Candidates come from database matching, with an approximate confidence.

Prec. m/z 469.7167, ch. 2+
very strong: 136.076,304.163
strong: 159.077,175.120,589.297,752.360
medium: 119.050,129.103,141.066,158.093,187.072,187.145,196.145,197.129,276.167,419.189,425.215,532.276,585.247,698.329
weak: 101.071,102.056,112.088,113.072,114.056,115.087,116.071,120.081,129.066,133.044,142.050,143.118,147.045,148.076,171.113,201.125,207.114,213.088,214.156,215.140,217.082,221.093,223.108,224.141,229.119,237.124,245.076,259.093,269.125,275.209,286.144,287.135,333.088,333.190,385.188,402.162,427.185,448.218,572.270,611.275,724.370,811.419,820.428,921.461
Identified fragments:
ion	m/z
imm E	102.06
imm R-NH3	112.09
imm Y	136.08
internal GL-CO	143.12
y1-NH3	158.09
a2	159.08
internal GL	171.11
y1	175.12
b2	187.07
internal LD-CO	201.13
internal DE-CO	217.08
internal YG	221.09
internal LD	229.12
internal DE	245.08
y5-H2O(2+)	286.14
y2-NH3	287.14
y2	304.16
y3-NH3	402.16
y3	419.19
y4	532.28
y5-NH3	572.27
y5	589.30
y6	752.36
Sequence: DAYGLDER (tentative); alternatively DAYGIDER (tentative)
Mass alone cannot separate the I and L versions.

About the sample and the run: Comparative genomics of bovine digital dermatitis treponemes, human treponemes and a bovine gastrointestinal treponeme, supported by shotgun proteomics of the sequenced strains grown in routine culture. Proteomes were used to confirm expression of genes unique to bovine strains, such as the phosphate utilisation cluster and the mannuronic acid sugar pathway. Recorded for this sample: organism: Treponema sp. T19; material: cell pellet. Digestion: trypsin. For these measurements the instrument was Q Exactive.